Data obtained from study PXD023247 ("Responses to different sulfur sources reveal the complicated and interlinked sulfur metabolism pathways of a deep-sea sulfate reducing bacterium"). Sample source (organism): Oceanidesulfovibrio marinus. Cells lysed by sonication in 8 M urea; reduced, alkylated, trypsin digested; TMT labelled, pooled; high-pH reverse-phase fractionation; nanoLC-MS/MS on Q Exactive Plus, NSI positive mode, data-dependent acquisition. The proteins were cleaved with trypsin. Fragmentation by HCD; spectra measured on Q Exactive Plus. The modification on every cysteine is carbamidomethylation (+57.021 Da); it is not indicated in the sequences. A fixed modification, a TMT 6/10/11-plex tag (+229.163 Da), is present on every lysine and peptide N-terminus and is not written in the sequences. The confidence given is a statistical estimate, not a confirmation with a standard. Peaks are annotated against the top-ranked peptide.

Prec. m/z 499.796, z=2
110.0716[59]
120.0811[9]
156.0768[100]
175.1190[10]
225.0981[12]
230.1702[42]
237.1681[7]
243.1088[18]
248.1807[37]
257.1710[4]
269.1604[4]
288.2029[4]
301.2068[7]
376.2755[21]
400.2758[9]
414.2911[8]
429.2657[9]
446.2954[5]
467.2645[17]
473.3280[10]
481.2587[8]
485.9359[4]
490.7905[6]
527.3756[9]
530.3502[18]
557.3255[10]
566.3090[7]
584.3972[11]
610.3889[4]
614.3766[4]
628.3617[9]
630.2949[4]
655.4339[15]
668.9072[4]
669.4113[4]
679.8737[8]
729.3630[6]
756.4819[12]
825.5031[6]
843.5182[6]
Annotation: 110.0716: imm(H) | 156.0768: y1 | 225.0981: y2-H2O | 230.1702: whole tag | 243.1088: y2 | 301.2068: b1 | 414.2911: b2 | 490.7905: p-H2O(2+) | 527.3756: b3 | 584.3972: b4 | 655.4339: b5 | 756.4819: b6 | 825.5031: b7-H2O | 843.5182: b7
What it could be:
- ALLGATSH (confident, 99%)
Mods: only the fixed ones; Share of listed intensity explained: 57%; Bond coverage: 7 of 7; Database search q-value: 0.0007; Specificity: one end was not made by the enzyme; Residues whose order the peaks leave open: none